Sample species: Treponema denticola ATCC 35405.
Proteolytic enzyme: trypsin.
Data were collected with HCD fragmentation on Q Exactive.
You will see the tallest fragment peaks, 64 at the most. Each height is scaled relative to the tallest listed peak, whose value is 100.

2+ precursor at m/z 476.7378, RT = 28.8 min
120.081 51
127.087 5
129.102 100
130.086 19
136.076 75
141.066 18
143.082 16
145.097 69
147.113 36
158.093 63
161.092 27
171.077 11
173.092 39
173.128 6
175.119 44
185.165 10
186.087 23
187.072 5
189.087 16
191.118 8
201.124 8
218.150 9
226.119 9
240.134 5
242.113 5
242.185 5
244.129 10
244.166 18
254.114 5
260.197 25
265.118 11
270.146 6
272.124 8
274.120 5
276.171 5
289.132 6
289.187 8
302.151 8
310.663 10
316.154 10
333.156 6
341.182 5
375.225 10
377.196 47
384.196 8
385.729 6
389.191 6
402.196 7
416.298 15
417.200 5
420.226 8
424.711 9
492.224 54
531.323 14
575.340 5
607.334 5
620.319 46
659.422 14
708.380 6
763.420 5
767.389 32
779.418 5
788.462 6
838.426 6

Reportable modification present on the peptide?
Modifications to report: none.

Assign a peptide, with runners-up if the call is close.
NAFKDAMR
Confidence in the match: 0.99
Next best: n/a

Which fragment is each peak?
120.081 -> F immonium, 158.093 -> a2, 175.119 -> y1, 186.087 -> b2, 289.132 -> y2-NH3, 302.151 -> y5-NH3^2, 310.663 -> y5^2, 333.156 -> b3, 377.196 -> y3, 384.196 -> y6^2, 492.224 -> y4, 620.319 -> y5, 767.389 -> y6, 838.426 -> y7

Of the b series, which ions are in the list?
b2 and b3.

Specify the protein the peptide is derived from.
Elongation factor G (TDE_0947, Q73P52), residues 579 to 586.